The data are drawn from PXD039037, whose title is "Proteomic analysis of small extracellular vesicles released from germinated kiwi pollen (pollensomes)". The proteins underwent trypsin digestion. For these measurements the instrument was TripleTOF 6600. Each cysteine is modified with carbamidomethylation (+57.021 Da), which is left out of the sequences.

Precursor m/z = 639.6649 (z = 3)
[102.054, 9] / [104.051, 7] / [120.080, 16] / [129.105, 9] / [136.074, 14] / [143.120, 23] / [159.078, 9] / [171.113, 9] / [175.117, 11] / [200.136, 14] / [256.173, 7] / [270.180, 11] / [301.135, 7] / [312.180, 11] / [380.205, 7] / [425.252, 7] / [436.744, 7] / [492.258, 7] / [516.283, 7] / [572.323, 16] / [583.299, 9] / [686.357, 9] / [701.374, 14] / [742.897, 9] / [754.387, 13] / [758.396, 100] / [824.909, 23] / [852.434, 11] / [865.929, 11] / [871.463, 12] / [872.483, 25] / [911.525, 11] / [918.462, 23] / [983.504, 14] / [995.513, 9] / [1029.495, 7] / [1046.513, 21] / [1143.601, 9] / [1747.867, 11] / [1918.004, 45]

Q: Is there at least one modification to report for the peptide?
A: No reportable modification.

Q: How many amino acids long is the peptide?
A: The peptide is 16 residues long.

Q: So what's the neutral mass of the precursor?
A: Neutral mass = 3 × (m/z − 1.00728) = 1915.973 Da.

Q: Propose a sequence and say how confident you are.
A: GLVEKDFEQIGEFLHR
Probability: 99%
Could also be: none found

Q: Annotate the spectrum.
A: [(102.05, "immonium E"), (120.08, "immonium F"), (143.12, "a2"), (171.11, "b2"), (175.12, "y1"), (270.18, "b3"), (312.18, "y2"), (572.32, "y4"), (701.37, "y5"), (758.40, "y6"), (871.46, "y7"), (918.46, "b8"), (1029.50, "b9-NH3"), (1046.51, "b9")]